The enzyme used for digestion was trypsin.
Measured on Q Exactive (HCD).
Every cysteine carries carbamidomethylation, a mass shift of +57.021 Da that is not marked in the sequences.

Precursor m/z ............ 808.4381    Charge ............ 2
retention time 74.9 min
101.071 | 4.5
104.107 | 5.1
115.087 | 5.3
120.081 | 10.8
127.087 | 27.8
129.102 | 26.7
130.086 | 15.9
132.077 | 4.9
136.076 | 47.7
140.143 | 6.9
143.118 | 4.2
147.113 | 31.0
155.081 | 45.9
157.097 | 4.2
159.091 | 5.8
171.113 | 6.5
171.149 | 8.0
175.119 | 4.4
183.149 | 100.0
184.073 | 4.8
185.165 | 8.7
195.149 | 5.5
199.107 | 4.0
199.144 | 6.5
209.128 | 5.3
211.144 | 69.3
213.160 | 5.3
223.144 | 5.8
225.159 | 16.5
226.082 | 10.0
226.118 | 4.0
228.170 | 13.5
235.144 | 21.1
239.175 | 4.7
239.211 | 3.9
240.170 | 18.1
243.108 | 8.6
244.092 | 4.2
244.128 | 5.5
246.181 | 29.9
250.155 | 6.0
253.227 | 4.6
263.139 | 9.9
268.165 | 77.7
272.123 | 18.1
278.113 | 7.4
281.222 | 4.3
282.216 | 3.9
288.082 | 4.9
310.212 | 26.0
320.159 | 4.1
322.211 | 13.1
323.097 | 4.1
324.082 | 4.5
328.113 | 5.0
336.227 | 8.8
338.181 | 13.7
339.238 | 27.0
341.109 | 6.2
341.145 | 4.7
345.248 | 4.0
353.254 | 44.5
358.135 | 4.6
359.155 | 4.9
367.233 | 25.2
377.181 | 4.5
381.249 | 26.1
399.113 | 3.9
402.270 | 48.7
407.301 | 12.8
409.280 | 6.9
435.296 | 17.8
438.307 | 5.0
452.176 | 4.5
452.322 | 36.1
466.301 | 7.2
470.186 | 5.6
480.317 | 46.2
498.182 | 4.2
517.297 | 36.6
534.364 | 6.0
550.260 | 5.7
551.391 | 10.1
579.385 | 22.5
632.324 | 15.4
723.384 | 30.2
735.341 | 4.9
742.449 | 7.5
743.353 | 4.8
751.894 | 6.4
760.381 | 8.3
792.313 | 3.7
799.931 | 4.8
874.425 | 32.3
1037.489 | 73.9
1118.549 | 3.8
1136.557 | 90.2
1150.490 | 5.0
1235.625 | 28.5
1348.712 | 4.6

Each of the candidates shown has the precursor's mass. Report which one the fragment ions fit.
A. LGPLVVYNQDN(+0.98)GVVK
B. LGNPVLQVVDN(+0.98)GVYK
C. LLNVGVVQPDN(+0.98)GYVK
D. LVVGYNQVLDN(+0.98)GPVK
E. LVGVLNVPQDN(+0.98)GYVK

Chosen: A (LGPLVVYNQDN(+0.98)GVVK). The b and y ions that match come to 20 for A, 4 for B, 3 for C, 4 for D and 4 for E.

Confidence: 99%
What each peak is: 183.149 int(PL-CO); 1136.557 y10; 268.165 b3; 1037.489 y9; 211.144 int(PL); 402.270 y4; 136.076 imm. Y; 480.317 b5; 155.081 int(GP); 353.254 a4; 517.297 y5; 452.322 a5; 874.425 y8; 147.113 y1; 723.384 y13²⁺; 246.181 y2; 1235.625 y11; 127.087 int(GP-CO); 129.102 y1-H2O; 381.249 b4; 310.212 int(PLV); 367.233 int(GPLV); 579.385 b6; 235.144 int(VY-CO); 272.123 int(N(+0.98)GV); 240.170 a3; 130.086 y1-NH3; 632.324 y6; 228.170 y2-H2O; 551.391 a6; 263.139 int(VY); 185.165 int(LV-CO); 243.108 int(NQ); 760.381 y7; 171.149 int(VV-CO); 742.449 b7; 278.113 int(YN); 409.280 int(PLVV); 171.113 b2; 199.144 int(VV); 751.894 y14²⁺; 250.155 b3-H2O; 213.160 int(LV); 288.082 int(DN(+0.98)G); 743.353 y7-NH3; 799.931 p-NH3²⁺; 358.135 int(NQD); 1348.712 y12; 377.181 int(VYN); 101.071 imm. Q; 143.118 a2; 157.097 int(GV); 244.092 int(QD); 345.248 y3; 1118.549 y10-H2O